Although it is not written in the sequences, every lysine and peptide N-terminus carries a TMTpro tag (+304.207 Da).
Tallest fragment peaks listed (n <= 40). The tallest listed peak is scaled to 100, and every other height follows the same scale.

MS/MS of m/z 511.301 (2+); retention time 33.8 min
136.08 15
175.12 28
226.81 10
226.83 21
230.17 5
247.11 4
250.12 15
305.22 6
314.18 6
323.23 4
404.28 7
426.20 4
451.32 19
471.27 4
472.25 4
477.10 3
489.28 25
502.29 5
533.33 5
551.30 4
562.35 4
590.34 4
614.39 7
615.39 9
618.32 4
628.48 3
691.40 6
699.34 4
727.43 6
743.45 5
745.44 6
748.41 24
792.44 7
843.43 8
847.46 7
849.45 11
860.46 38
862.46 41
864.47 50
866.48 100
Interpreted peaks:
  175.12 y1 +R
  489.28 y5
  618.32 y6 +E
  404.28 b1 +V
  533.33 b2 +E
  590.34 b3 +G
  691.40 b4 +T
  748.41 b5 +G
  314.18 y3-NH3
  471.27 y5-H2O
  472.25 y5-NH3
  562.35 a3
  502.29 precursor-H2O^2+
  305.22 tag ion
Hits:
#1 VEGTGVR [0.99]
Modifications: only the fixed ones
Monoisotopic mass: 1020.5888 Da
Bonds covered: 6 of 6
Precursor neutral mass: 1020.587 Da
Order not fixed by the main ion series: none

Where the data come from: Digested with trypsin. Spectra from Orbitrap Fusion Lumos.